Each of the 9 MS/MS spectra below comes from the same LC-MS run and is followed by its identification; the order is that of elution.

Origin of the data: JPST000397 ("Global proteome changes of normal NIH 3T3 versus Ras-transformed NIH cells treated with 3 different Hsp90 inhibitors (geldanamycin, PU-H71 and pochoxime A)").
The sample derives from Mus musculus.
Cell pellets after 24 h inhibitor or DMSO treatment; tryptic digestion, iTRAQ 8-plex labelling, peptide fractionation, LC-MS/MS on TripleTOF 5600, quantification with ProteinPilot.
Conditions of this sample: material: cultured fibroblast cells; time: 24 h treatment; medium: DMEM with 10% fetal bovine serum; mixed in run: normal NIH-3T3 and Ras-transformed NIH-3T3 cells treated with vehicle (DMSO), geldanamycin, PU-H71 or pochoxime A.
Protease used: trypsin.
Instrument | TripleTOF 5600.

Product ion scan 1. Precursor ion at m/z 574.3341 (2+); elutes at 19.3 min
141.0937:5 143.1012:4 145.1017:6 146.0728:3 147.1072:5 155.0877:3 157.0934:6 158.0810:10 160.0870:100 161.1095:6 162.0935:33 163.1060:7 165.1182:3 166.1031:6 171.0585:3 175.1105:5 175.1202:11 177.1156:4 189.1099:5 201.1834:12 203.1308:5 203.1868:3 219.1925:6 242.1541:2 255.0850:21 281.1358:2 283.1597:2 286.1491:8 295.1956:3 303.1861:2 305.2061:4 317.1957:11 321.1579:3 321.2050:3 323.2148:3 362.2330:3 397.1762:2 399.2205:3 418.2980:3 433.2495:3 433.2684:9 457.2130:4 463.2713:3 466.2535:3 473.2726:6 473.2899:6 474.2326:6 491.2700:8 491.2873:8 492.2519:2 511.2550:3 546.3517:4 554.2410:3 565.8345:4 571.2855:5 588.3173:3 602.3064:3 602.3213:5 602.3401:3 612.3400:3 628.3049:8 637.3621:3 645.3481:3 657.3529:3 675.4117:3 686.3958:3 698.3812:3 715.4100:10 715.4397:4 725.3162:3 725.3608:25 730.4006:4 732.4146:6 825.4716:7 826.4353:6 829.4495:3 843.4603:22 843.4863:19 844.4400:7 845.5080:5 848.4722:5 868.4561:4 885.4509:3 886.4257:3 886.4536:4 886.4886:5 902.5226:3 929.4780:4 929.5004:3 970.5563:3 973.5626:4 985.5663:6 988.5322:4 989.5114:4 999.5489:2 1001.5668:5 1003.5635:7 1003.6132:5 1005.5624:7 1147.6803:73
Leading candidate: (+304.21)-QIEGLGAR
Estimated probability: 0.90
Monoisotopic mass: 1146.6664 Da | Error: -11.1 ppm | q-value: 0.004
Annotated peaks:
* 175.1202 = y1
* 286.1491 = y3-NH3
* 433.2684 = b1
* 473.2899 = y5
* 546.3517 = b2
* 565.8345 = precursor-NH3++
* 602.3213 = y6
* 698.3812 = y7-NH3
* 715.4100 = y7
* 732.4146 = b4
* 845.5080 = b5
* 902.5226 = b6
* 973.5626 = b7

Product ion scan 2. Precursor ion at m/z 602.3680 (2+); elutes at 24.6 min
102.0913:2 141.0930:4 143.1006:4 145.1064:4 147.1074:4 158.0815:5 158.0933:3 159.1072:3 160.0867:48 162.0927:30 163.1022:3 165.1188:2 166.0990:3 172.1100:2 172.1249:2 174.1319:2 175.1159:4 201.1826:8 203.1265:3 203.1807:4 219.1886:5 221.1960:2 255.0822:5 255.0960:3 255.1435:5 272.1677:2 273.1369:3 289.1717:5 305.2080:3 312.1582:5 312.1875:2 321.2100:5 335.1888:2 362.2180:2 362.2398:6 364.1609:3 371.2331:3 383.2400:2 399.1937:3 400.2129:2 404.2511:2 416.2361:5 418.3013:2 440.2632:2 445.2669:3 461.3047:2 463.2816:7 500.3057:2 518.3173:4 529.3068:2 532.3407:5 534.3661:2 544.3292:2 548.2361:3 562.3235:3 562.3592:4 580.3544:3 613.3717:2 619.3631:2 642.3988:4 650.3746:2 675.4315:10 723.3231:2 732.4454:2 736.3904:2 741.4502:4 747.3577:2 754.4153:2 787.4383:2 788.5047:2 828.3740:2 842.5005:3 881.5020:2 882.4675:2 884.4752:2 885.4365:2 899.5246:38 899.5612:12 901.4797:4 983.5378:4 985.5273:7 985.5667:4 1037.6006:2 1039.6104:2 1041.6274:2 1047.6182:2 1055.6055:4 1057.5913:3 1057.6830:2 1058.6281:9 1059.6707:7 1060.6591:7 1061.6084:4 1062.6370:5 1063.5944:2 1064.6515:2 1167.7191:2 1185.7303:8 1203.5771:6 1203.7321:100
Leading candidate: (+304.21)-GTVLLSGPR
Estimated probability: 0.90
Monoisotopic mass: 1202.7290 Da | Error: -6.2 ppm | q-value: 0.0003
Annotated peaks:
* 158.0933 = y1-NH3
* 175.1159 = y1
* 255.1435 = y2-NH3
* 272.1677 = y2
* 362.2398 = b1
* 371.2331 = y7++
* 399.1937 = y4-NH3
* 445.2669 = b2-H2O
* 463.2816 = b2
* 529.3068 = y5
* 544.3292 = b3-H2O
* 562.3592 = b3
* 642.3988 = y6
* 675.4315 = b4
* 741.4502 = y7
* 788.5047 = b5
* 842.5005 = y8
* 1203.7321 = precursor

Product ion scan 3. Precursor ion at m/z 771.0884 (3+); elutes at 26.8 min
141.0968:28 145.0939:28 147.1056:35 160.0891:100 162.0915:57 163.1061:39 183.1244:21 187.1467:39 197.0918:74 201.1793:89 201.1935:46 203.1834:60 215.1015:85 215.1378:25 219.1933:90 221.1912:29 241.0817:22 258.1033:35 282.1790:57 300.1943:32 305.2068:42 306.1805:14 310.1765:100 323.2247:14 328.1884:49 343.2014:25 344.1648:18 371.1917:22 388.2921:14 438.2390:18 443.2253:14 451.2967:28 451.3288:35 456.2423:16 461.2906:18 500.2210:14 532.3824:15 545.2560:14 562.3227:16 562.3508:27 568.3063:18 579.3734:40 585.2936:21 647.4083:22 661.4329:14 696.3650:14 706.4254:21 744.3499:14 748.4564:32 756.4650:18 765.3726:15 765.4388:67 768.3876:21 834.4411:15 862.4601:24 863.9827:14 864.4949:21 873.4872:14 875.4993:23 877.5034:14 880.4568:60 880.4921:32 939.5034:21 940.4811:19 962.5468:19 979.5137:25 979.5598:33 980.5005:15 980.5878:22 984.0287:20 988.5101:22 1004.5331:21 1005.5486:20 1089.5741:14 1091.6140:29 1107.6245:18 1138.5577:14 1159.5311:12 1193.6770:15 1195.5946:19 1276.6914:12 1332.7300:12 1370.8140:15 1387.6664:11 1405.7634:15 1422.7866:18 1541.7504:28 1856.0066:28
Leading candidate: (+42.01)-ATLQESEVK(+304.21)VDGEQK(+304.21)
Estimated probability: 0.99
Monoisotopic mass: 2310.2528 Da | Error: -4.1 ppm | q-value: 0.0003
Annotated peaks:
* 197.0918 = b2-H2O
* 215.1015 = b2
* 300.1943 = a3
* 310.1765 = b3-H2O
* 328.1884 = b3
* 371.1917 = int LQE
* 438.2390 = b4-H2O
* 456.2423 = b4
* 562.3508 = y2-NH3
* 579.3734 = y2
* 585.2936 = b5
* 706.4254 = y7++
* 765.4388 = y4
* 862.4601 = y5-H2O
* 863.9827 = y10++
* 880.4568 = y5
* 979.5137 = y6
* 984.0287 = y12-NH3++
* 1332.7300 = b9
* 1856.0066 = y11

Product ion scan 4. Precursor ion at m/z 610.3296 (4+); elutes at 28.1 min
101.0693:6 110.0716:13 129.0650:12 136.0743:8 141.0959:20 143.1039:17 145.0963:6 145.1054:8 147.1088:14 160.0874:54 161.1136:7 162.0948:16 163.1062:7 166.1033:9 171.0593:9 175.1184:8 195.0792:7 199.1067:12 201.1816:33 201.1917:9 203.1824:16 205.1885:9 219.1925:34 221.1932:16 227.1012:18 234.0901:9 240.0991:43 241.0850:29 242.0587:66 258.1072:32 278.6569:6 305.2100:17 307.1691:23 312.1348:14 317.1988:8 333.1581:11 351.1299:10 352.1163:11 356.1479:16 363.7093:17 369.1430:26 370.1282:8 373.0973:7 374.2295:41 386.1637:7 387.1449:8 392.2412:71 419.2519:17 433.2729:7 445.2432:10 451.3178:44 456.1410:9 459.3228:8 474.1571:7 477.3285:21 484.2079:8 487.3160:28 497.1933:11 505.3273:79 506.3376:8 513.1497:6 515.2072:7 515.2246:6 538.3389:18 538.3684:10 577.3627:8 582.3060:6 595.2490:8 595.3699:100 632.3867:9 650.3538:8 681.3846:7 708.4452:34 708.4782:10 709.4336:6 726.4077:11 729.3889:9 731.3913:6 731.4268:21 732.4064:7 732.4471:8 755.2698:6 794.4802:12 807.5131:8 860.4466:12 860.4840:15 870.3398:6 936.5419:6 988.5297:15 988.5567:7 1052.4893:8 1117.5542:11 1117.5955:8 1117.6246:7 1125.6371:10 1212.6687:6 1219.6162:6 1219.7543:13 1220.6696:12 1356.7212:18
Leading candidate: (+304.21)-SLPEEQEQEQEVIGSK(+304.21)
Estimated probability: 0.90
Monoisotopic mass: 2437.2798 Da | Error: +3.9 ppm | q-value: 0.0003
Annotated peaks:
* 101.0693 = imm Q
* 305.2100 = tag ion
* 386.1637 = int QEQ
* 392.2412 = b1
* 451.3178 = y1
* 477.3285 = a2
* 487.3160 = b2-H2O
* 505.3273 = b2
* 515.2072 = int EQEQ
* 577.3627 = y3-H2O
* 595.3699 = y3
* 708.4452 = y4
* 731.4268 = b4
* 807.5131 = y5
* 988.5297 = b6
* 1117.5542 = b7

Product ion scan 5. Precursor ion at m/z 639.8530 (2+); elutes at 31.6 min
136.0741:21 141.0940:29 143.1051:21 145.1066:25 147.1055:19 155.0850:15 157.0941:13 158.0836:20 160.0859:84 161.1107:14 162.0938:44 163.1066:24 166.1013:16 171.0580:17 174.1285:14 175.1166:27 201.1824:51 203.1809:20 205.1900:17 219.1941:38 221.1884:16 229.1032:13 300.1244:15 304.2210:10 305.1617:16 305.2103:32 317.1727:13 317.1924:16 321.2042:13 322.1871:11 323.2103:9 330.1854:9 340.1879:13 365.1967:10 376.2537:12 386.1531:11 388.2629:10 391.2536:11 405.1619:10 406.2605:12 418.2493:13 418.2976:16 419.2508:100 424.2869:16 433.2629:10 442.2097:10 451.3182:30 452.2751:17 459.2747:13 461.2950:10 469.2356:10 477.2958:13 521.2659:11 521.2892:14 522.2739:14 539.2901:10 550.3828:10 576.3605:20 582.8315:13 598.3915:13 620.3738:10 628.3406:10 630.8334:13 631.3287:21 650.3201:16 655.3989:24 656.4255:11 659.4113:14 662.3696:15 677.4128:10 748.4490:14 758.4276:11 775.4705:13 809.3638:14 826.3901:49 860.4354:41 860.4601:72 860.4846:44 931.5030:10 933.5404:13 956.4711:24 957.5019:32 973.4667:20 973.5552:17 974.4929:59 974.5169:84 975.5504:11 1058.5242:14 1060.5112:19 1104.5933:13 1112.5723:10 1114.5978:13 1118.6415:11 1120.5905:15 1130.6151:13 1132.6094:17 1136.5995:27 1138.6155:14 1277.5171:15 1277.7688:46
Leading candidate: (+304.21)-NPLEQAFR
Estimated probability: 0.90
Monoisotopic mass: 1277.7035 Da | Error: -9.4 ppm | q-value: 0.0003
Annotated peaks:
* 175.1166 = y1
* 305.1617 = y2-NH3
* 305.2103 = tag ion
* 322.1871 = y2
* 391.2536 = a1
* 419.2508 = b1
* 521.2892 = y4
* 650.3201 = y5
* 758.4276 = b4
* 860.4601 = y7
* 1104.5933 = b7

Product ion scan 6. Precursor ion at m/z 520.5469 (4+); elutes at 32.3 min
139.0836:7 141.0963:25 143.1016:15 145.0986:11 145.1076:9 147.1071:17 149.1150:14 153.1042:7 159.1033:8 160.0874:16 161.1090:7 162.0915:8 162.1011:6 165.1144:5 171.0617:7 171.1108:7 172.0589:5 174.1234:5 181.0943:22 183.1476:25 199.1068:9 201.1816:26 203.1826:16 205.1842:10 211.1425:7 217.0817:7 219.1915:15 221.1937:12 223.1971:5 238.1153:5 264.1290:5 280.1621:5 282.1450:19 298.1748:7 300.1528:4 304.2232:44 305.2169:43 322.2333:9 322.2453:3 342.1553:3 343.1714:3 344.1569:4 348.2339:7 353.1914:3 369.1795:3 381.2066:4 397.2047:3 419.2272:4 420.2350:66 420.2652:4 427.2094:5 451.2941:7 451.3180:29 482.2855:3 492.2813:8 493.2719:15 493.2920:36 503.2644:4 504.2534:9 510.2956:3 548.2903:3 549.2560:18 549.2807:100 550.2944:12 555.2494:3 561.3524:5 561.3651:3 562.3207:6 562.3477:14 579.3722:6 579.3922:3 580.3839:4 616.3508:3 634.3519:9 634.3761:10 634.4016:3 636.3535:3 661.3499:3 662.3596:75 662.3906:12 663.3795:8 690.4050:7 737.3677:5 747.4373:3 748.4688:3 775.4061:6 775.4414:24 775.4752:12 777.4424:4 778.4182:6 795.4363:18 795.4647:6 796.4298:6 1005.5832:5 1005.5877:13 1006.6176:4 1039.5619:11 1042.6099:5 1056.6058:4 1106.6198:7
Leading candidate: (+304.21)-DEILPTTPISEQK(+304.21)
Estimated probability: 0.99
Monoisotopic mass: 2078.1721 Da | Error: -6.5 ppm | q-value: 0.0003
Annotated peaks:
* 280.1621 = int PIS-H2O
* 282.1450 = int PTT-H2O
* 298.1748 = int PIS
* 300.1528 = int PTT
* 397.2047 = int PTTP
* 420.2350 = b1
* 451.3180 = y1
* 549.2807 = b2
* 561.3651 = y2-H2O
* 562.3477 = y2-NH3
* 579.3722 = y2
* 634.3761 = a3
* 662.3596 = b3
* 690.4050 = y3-H2O
* 775.4414 = b4
* 777.4424 = y4-H2O
* 778.4182 = y4-NH3
* 795.4647 = y4
* 1005.5877 = y6
* 1056.6058 = b7-H2O
* 1106.6198 = y7

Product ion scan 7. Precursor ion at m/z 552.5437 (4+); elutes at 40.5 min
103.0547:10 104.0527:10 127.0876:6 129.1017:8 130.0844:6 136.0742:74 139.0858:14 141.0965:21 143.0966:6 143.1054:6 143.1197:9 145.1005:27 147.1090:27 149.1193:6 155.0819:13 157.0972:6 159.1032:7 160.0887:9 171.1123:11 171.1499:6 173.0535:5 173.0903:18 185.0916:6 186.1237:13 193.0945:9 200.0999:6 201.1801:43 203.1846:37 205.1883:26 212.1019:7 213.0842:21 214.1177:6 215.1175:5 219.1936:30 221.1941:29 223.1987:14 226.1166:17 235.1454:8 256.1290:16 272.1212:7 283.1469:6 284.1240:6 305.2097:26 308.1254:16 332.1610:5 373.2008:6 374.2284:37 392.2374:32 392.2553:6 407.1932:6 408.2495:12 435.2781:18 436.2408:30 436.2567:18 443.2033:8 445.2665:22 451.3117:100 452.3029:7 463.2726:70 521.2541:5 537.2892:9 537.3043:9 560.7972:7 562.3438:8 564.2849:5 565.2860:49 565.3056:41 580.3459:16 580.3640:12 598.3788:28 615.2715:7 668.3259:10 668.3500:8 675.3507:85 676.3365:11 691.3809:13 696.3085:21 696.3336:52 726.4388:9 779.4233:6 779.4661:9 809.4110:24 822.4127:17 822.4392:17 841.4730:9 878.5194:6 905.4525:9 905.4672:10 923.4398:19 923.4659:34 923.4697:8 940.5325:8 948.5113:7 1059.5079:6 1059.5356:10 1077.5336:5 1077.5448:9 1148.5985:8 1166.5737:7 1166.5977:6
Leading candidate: (+304.21)-MEMINVSGYVAQEK(+304.21)
Estimated probability: 0.99
Monoisotopic mass: 2206.1587 Da | Error: -5.9 ppm | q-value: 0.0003
Annotated peaks:
* 104.0527 = imm M
* 136.0742 = imm Y
* 305.2097 = tag ion
* 308.1254 = int SGY
* 407.1932 = int VSGY
* 436.2567 = b1
* 451.3117 = y1
* 537.3043 = a2
* 562.3438 = y2-H2O
* 565.2860 = b2
* 580.3640 = y2
* 668.3500 = a3
* 691.3809 = y3-NH3
* 696.3336 = b3
* 779.4661 = y4
* 809.4110 = b4
* 878.5194 = y5
* 905.4525 = b5-H2O
* 923.4659 = b5
* 1166.5737 = b8

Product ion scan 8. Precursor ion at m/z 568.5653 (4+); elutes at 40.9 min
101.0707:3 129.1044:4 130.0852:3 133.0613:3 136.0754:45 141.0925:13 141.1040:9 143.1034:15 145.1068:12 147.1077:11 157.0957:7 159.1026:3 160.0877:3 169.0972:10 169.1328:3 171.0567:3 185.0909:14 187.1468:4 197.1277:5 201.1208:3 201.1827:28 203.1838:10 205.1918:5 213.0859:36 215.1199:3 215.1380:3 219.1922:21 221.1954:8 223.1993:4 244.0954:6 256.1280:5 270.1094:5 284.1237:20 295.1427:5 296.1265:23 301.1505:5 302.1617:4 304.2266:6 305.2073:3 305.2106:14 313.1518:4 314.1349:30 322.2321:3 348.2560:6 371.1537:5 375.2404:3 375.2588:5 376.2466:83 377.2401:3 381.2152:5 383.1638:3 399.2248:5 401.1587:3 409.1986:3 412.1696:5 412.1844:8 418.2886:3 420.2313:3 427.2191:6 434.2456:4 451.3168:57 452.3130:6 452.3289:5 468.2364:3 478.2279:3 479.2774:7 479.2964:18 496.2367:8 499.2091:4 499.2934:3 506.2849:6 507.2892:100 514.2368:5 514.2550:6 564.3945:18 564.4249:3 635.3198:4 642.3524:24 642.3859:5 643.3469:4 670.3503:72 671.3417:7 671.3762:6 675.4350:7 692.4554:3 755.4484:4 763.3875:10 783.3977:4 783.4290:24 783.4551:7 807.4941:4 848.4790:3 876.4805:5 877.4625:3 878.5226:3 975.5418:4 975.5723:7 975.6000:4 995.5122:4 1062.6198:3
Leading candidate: (+304.21)-AMYLPDTLSPADQLK(+304.21)
Estimated probability: 0.99
Monoisotopic mass: 2270.2442 Da | Error: -5.3 ppm | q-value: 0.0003
Annotated peaks:
* 101.0707 = imm Q
* 136.0754 = imm Y
* 157.0957 = int SP-CO
* 169.0972 = int PA
* 185.0909 = int SP
* 197.1277 = int TL-H2O
* 201.1208 = int LS
* 213.0859 = int PD
* 215.1380 = int TL
* 256.1280 = int SPA
* 284.1237 = int PAD
* 305.2106 = tag ion
* 314.1349 = int PDT
* 348.2560 = a1
* 371.1537 = int SPAD
* 376.2466 = b1
* 399.2248 = int TLSP
* 427.2191 = int LPDT
* 451.3168 = y1
* 479.2774 = y6-H2O++
* 479.2964 = a2
* 507.2892 = b2
* 564.3945 = y2
* 642.3524 = a3
* 670.3503 = b3
* 675.4350 = y3-NH3
* 692.4554 = y3
* 783.4290 = b4
* 807.4941 = y4
* 878.5226 = y5
* 975.5723 = y6
* 995.5122 = b6
* 1062.6198 = y7

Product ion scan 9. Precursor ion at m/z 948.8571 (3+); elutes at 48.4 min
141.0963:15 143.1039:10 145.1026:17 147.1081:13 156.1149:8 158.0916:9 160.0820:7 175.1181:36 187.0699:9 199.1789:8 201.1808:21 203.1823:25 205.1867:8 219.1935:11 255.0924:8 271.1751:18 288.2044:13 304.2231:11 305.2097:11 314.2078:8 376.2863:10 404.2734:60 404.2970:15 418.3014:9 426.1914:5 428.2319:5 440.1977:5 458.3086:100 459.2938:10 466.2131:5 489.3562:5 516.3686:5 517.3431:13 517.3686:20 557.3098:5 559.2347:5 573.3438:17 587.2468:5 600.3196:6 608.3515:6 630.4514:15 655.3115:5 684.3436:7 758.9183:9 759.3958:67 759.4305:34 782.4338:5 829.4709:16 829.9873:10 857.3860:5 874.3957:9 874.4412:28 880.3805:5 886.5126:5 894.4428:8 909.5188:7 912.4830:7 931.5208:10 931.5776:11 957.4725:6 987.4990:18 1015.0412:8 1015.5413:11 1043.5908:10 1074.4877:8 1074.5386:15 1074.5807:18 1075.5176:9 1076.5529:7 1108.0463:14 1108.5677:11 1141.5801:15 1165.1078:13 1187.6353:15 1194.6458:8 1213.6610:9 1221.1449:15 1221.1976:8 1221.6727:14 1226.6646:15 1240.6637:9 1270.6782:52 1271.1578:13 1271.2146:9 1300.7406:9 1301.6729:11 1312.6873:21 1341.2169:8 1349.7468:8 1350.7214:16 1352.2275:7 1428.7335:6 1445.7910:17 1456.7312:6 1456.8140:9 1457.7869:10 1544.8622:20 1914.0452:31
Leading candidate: (+304.21)-VILGEDREATGVLLSIDGEDGIIR
Estimated probability: 0.99
Monoisotopic mass: 2843.5547 Da | Error: -1.8 ppm | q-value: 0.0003
Annotated peaks:
* 158.0916 = y1-NH3
* 175.1181 = y1
* 187.0699 = int GE
* 271.1751 = y2-NH3
* 288.2044 = y2
* 314.2078 = int LLS
* 376.2863 = a1
* 404.2734 = b1
* 458.3086 = y4
* 517.3686 = b2
* 573.3438 = y5
* 630.4514 = b3
* 759.3958 = y7
* 829.4709 = b13++
* 857.3860 = y8-NH3
* 874.4412 = y8
* 987.4990 = y9
* 1015.0412 = y19++
* 1015.5413 = y19++ 13C
* 1043.5908 = b17++
* 1074.5386 = y10
* 1108.0463 = y21++
* 1187.6353 = y11
* 1213.6610 = b21-H2O++
* 1221.1449 = y23++
* 1270.6782 = b9-NH3
* 1445.7910 = b11
* 1456.8140 = y14
* 1544.8622 = b12
* 1914.0452 = y18